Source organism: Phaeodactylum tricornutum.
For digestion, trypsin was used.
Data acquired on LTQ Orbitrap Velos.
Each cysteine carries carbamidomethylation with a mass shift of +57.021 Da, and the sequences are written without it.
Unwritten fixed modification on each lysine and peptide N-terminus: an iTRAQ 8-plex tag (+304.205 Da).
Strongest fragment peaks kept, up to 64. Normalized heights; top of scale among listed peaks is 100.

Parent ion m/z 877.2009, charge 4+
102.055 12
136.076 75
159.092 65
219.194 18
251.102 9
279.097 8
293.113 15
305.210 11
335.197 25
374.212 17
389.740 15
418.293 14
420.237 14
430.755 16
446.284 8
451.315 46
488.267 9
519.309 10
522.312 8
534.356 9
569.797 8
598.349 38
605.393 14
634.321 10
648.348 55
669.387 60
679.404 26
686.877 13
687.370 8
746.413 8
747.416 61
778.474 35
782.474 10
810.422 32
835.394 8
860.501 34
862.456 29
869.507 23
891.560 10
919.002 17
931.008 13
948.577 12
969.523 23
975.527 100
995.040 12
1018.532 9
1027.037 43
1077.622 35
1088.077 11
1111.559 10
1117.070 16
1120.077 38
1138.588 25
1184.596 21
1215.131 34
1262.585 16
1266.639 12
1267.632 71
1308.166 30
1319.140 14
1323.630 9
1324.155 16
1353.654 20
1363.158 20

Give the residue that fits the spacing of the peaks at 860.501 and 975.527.
The step is 115.026; aspartate (D) has residue mass 115.027 and matches it.

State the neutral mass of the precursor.
3504.774 Da, where the mass equals 4 times (m/z − 1.00728).

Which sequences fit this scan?
DVEVLDYEWDTINQYHQALSIAM[Oxidation]K
Probability correct: 0.99

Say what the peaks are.
451.315 -> y1 +K; 598.349 -> y2 +M[Oxidation]; 669.387 -> y3 +A; 335.197 -> y3++; 782.474 -> y4 +I; 869.507 -> y5 +S; 862.456 -> y12++; 919.002 -> y13++ +I; 969.523 -> y14++ +T; 1027.037 -> y15++ +D; 1120.077 -> y16++ +W; 1184.596 -> y17++ +E; 1323.630 -> y19++ +DY; 420.237 -> b1 +D; 519.309 -> b2 +V; 648.348 -> b3 +E; 747.416 -> b4 +V; 860.501 -> b5 +L; 975.527 -> b6 +D; 1138.588 -> b7 +Y; 1267.632 -> b8 +E; 1262.585 -> b18++; 1319.140 -> b19++ +L; 534.356 -> y2-CH4SO; 605.393 -> y3-CH4SO; 995.040 -> y15-CH4SO++; 1018.532 -> y15-NH3++; 1088.077 -> y16-CH4SO++; 1111.559 -> y16-NH3++; 1353.654 -> b20-H2O++; 251.102 -> internal DY-CO; 279.097 -> internal DY; 293.113 -> internal YE; 102.055 -> imm E; 136.076 -> imm Y; 159.092 -> imm W; 305.210 -> whole tag

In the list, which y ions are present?
y1, y2, y3, y4, y5, y12, y13, y14, y15, y16, y17 and y19.

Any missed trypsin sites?
There are none.

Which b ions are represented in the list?
b1, b2, b3, b4, b5, b6, b7, b8, b18 and b19.